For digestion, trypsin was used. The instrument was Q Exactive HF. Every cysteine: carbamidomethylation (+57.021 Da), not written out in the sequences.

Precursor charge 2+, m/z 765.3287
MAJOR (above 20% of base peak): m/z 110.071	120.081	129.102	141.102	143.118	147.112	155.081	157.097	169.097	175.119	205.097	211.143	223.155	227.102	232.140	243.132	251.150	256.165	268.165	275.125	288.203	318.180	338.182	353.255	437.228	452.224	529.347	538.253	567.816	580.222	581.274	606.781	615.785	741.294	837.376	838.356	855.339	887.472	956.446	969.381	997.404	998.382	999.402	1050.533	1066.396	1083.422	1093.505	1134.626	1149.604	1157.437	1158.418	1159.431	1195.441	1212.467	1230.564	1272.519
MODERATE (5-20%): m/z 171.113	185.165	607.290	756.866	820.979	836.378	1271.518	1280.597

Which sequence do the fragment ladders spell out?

Precursor neutral mass is 1528.643 Da (m/z 765.3287, charge state 2+).

From the C-terminus, the y series, with water plus one proton (19.018) as its origin:
y1 175.119: +156.101 = R
y2 338.182: +163.063 = Y
y3 452.224: +114.042 = N
y5 741.294: +289.070 = possibly C(+57.02) + E (order not shown)
y6 855.339: +114.045 = N
y7 969.381: +114.042 = N
y8 1083.422: +114.041 = N
y9 1212.467: +129.045 = E
From the final y ion to the whole peptide (MH+): 317.18 = an unresolved gap

Reading from the N-terminal end, the b series starts at a proton (1.007):
b2 205.097: +204.090 = possibly F + G (order not shown)
b3 318.180: +113.083 = L/I

From these steps alone: {204.090}LENNN{289.070}NYR. Any L could be I.

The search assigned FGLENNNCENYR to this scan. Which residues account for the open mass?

The gap of 204.090 is FG, calculated 204.090.
The gap of 289.070 is C(cam)E, calculated 289.073.
The whole peptide comes to 1528.636 Da, against 1528.643 measured.

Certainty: 99%
Fragment matches: imm(F) = 120.081, y1 = 175.119, b2 = 205.097, b3 = 318.180, y2 = 338.182, y3 = 452.224, y5 = 741.294, y6 = 855.339, y7 = 969.381, y8-NH3 = 1066.396, y8 = 1083.422, y9-NH3 = 1195.441, y9 = 1212.467